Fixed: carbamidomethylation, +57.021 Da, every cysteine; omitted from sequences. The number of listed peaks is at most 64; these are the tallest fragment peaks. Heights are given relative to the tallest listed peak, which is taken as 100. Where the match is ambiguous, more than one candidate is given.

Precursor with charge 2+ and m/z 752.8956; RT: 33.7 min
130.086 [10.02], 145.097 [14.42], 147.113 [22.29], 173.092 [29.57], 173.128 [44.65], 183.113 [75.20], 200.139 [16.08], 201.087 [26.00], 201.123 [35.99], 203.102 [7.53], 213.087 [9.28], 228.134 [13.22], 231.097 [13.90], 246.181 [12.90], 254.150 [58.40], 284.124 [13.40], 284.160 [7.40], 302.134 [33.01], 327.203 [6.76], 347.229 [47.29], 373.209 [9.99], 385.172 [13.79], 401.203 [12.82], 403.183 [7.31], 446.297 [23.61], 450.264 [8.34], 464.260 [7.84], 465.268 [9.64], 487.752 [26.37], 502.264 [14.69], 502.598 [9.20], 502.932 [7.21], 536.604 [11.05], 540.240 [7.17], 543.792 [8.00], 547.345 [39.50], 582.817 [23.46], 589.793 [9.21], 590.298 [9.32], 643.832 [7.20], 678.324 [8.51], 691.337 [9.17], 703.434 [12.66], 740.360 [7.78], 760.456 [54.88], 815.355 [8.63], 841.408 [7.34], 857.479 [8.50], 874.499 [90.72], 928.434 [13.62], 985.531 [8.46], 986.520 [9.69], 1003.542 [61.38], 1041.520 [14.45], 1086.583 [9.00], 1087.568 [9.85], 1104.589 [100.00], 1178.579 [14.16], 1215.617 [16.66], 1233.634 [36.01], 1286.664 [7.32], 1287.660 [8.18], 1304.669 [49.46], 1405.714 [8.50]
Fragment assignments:
- y10, 1104.589
- y8, 874.499
- b2-H2O, 183.113
- y9, 1003.542
- b3-H2O, 254.150
- y7, 760.456
- y12, 1304.669
- y3, 347.229
- a2, 173.128
- y5, 547.345
- y11, 1233.634
- b2, 201.123
- internal TAE, 302.134
- internal TA, 173.092
- internal AE, 201.087
- y4, 446.297
- y1, 147.113
- y11-H2O, 1215.617
- internal TA-CO, 145.097
- internal ET, 231.097
- internal TAE-H2O, 284.124
- y2, 246.181
- b4, 401.203
- y6, 703.434
- y1-NH3, 130.086
- a4, 373.209
- y10-NH3, 1087.568
- y9-NH3, 986.520
- internal ET-H2O, 213.087
- y10-H2O, 1086.583
- y8-NH3, 857.479
- y13, 1405.714
- y9-H2O, 985.531
- y12-H2O M+1, 1287.660
- y10-H2O++, 543.792
- internal ET-CO, 203.102
- y12-H2O, 1286.664
- internal TAET, 403.183
- y12-H2O++, 643.832
Candidates: {"VTAETENGK(fo)TVTVK": "90%"}
Theoretical neutral mass: 1503.7781 Da
Explained intensity: 79%
Cleavages seen: 13 of 13
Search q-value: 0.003
Species: Mus musculus
Observed mass: 1503.777 Da
Residues the ladder does not order: none

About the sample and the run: Sample: Mus musculus. Sample conditions: material: soleus muscle fiber sarcoplasm, laser-microdissected; extract: tryptic digest. Proteolysis: trypsin. Acquisition instrument: Q Exactive.